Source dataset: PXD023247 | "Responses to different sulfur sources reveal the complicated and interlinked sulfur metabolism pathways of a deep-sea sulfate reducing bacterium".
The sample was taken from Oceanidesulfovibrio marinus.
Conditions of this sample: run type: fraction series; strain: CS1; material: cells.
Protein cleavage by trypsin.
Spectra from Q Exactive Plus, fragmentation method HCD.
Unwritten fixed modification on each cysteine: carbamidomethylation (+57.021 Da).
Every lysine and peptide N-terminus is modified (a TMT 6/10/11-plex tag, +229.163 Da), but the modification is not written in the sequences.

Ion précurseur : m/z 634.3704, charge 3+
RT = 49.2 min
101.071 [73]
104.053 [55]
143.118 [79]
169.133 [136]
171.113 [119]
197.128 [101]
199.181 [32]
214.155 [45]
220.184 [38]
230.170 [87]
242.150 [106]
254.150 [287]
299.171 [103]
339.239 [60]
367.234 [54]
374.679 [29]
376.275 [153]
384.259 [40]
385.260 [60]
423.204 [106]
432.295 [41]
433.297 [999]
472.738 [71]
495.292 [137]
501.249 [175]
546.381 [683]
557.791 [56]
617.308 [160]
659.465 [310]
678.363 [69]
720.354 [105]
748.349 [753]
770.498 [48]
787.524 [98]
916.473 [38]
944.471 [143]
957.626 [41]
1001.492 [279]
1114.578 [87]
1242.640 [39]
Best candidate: GGESGMPVGLQLIGK
Certainty: firm
PTMs: only the fixed ones; Molecular formula: C78[13C]8H147N19[15N]2O24S; Calculated monoisotopic mass: 1900.0858 Da; Matched intensity: 87%; Taxon: Oceanidesulfovibrio marinus; Observed mass: 1900.089 Da; Residues whose order the peaks leave open: G1-G5, P7-V8
Assigned peaks: {"imm. Q": 101.071, "imm. M": 104.053, "internal GL-CO": 143.118, "internal PV-CO": 169.133, "internal GL": 171.113, "internal PV": 197.128, "internal LQ-CO": 214.155, "intact tag": 230.170, "internal LQ": 242.150, "internal PVG": 254.150, "internal GLQ": 299.171, "internal PVGL": 367.234, "y1": 376.275, "y2": 433.297, "internal PVGLQ": 495.292, "y3": 546.381, "b5": 617.308, "y4": 659.465, "a6": 720.354, "b6": 748.349, "y5-NH3": 770.498, "y5": 787.524, "a8": 916.473, "b8": 944.471, "y7": 957.626, "b9": 1001.492, "b10": 1114.578, "b11": 1242.640}